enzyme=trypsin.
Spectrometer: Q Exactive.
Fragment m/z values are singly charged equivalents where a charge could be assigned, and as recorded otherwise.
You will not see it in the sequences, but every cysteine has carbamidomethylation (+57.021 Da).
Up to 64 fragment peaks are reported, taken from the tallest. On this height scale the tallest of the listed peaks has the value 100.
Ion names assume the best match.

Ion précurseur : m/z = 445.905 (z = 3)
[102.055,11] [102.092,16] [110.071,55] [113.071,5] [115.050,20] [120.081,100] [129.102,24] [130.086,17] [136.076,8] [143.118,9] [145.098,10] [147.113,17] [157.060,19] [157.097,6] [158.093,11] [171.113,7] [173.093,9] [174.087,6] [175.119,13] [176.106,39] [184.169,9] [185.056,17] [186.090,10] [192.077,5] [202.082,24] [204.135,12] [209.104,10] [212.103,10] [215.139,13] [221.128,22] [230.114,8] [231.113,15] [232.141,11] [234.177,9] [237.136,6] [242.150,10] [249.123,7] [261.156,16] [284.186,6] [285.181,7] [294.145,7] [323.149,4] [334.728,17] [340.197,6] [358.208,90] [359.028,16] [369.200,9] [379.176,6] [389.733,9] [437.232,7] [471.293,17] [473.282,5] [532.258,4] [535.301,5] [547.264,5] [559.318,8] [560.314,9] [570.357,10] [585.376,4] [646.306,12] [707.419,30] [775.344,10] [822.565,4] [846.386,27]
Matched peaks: 147.113 y1 +K, 204.135 y2 +G, 261.156 y3 +G, 358.208 y4 +P, 471.293 y5 +L, 570.357 y6 +V, 707.419 y7 +H, 389.733 y8 2+ +A, 202.082 b2 +SN, 129.102 y1-H2O, 130.086 y1-NH3, 340.197 y4-H2O, 185.056 b2-NH3, 174.087 a2, 212.103 int PGG, 323.149 int NAH, 102.055 E immonium, 110.071 H immonium
Assignment: SNELNAHVLPGGK
P(correct): 99%
Molecular formula: C57H94N18O19
Calculated monoisotopic mass: 1334.6943 Da
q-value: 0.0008
Precursor neutral mass: 1334.693 Da